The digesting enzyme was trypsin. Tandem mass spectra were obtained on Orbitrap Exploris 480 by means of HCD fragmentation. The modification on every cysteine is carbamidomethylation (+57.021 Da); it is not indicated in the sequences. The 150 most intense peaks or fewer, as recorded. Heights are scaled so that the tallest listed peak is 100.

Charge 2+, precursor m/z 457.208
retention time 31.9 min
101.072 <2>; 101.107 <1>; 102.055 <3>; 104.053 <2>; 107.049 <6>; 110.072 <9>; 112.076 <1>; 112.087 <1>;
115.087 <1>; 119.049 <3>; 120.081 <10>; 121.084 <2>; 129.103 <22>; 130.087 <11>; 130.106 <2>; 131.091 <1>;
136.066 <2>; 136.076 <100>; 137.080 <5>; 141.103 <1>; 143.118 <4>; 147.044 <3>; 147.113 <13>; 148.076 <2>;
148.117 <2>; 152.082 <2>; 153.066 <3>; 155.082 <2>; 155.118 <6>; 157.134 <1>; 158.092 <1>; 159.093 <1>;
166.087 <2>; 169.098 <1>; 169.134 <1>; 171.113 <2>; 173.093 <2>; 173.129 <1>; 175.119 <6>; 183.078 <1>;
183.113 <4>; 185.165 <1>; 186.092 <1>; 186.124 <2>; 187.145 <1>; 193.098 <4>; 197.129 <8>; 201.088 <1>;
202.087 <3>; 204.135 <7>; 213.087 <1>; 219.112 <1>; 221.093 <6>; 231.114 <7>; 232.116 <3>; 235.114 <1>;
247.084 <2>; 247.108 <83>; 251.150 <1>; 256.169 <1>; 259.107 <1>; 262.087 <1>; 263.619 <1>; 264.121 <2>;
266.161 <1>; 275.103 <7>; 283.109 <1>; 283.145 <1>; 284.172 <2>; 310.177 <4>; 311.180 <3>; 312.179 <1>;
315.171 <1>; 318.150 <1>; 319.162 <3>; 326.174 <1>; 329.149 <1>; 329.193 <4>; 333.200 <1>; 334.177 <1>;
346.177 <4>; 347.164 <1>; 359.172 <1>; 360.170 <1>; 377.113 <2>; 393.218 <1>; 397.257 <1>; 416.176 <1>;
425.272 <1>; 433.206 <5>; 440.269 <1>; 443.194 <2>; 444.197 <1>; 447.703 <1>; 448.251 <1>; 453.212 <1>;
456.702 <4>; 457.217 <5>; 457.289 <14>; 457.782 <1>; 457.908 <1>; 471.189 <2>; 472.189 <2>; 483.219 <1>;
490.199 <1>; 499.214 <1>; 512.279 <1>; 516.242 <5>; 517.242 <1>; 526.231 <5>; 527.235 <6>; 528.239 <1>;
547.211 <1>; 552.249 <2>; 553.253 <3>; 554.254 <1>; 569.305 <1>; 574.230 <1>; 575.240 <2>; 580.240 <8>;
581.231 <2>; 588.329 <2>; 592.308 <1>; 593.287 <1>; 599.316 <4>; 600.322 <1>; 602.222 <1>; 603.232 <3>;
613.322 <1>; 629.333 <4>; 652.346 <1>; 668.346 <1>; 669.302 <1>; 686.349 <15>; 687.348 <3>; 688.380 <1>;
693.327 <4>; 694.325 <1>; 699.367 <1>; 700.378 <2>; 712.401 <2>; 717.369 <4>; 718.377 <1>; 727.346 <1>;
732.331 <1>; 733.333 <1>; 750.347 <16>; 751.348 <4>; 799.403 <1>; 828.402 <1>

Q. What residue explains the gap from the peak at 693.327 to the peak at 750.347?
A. Observed 57.020, residue mass 57.021, matched to glycine (G).

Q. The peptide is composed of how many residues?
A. The peptide has 8 residues.

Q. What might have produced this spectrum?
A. YGLM(+15.99)NDGK (prob. 99%)

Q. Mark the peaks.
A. 101.107: imm(K), 104.053: imm(M), 129.103: y1-H2O, 130.087: y1-NH3, 130.106: y1-H2O 13C, 131.091: y1-NH3 13C, 136.076: imm(Y), 137.080: imm(Y) 13C, 147.113: y1, 148.117: y1 13C, 186.124: y2-H2O, 193.098: a2, 204.135: y2, 221.093: b2, 318.150: int. GLM(+15.99), 319.162: y3, 334.177: b3, 347.164: y6++, 377.113: int. M(+15.99)ND, 416.176: y4-NH3, 433.206: y4, 490.199: int. LM(+15.99)ND, 516.242: y5-CH4SO, 517.242: y5-CH4SO 13C, 580.240: y5, 686.349: y7-CH4SO, 687.348: y7-CH4SO 13C, 693.327: y6, 694.325: y6 13C, 732.331: y7-H2O, 733.333: y7-H2O 13C, 750.347: y7, 751.348: y7 13C

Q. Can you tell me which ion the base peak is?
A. The peak at m/z 136.076 belongs to imm(Y), i.e. the immonium ion of tyrosine.

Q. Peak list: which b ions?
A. b2 and b3.